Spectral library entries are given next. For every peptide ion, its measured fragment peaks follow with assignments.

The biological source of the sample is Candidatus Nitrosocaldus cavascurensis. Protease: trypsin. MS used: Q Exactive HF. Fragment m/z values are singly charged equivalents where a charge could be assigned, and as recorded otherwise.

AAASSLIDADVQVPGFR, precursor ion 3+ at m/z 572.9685
(119.331,2%)
(120.081,5%) (immonium F)
(129.103,4%)
(136.076,7%)
(143.082,13%) (b2)
(153.065,2%)
(158.964,25%)
(175.119,9%) (y1)
(187.071,4%) (int DA)
(187.107,6%) (int DV-CO)
(197.261,2%)
(199.181,4%)
(200.140,5%) (int VQ-CO)
(211.893,2%)
(214.118,4%) (b3)
(215.102,2%) (int DV)
(227.140,5%)
(228.134,9%) (int VQ)
(229.118,4%) (int ID)
(238.634,14%) (y4^2)
(246.858,2%)
(266.722,3%)
(270.144,3%)
(274.730,2%)
(299.138,3%)
(300.918,18%)
(302.098,5%) (int DAD)
(318.933,3%)
(341.182,3%)
(343.162,3%) (int DVQ)
(370.161,3%)
(376.900,3%)
(379.210,4%) (y3)
(396.225,3%)
(398.268,2%)
(450.943,2%)
(459.234,10%) (y4-NH3)
(473.272,3%) (a6)
(476.261,100%) (y4)
(478.880,5%)
(483.258,5%) (b6-H2O)
(501.266,9%) (b6)
(540.262,3%)
(575.330,33%) (y5)
(614.350,5%) (b7)
(669.327,2%)
(678.430,6%)
(686.365,5%) (y6-NH3)
(703.388,33%) (y6)
(729.373,3%) (b8)
(730.380,3%)
(800.891,3%)
(802.458,4%) (y7)
(892.523,3%)
(897.423,2%) (b10-H2O)
(915.437,13%) (b10)
(917.478,3%) (y8)
(988.517,4%) (y9)
(1103.552,6%) (y10)
(1124.531,3%)
Reliability: secure

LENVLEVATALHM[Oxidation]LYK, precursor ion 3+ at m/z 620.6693
(129.103,14%) (y1-H2O)
(130.086,4%) (y1-NH3)
(133.086,5%)
(136.076,5%) (immonium Y)
(147.113,8%) (y1)
(158.964,14%)
(185.165,6%)
(186.124,24%)
(197.129,6%)
(204.135,6%)
(210.067,11%)
(210.079,5%)
(213.011,5%)
(213.160,10%)
(214.118,20%)
(215.139,62%) (a2)
(243.134,59%) (b2)
(244.093,5%)
(273.123,7%)
(310.176,6%) (y2)
(324.192,10%) (int VLE-H2O)
(327.202,6%) (int NVL)
(328.186,9%)
(336.688,5%)
(342.202,28%) (int VLE)
(343.161,5%) (int ENV)
(357.177,18%) (b3)
(400.198,6%)
(411.224,6%)
(421.718,8%)
(428.193,8%)
(428.250,5%) (a4)
(437.276,7%)
(455.285,8%)
(456.245,12%) (b4)
(577.273,6%)
(584.781,7%)
(588.768,5%)
(643.354,5%) (y5-CH4SO)
(646.340,5%) (y11^2)
(672.367,100%)
(705.370,31%)
(707.356,17%) (y5)
(769.368,29%)
(785.452,33%)
(820.438,6%) (y6)
(827.476,6%) (y7-CH4SO)
(842.426,6%)
(891.474,12%) (y7)
(898.532,27%)
(906.427,19%)
(928.527,6%) (y8-CH4SO)
(992.522,19%) (y8)
(997.608,22%)
(999.559,11%) (y9-CH4SO)
(1063.560,28%) (y9)
(1098.630,7%) (y10-CH4SO)
(1132.551,24%)
(1162.630,15%) (y10)
(1178.538,15%)
(1196.553,20%)
(1227.673,6%) (y11-CH4SO)
(1291.669,12%) (y11)
(1404.756,14%) (y12)
Reliability: secure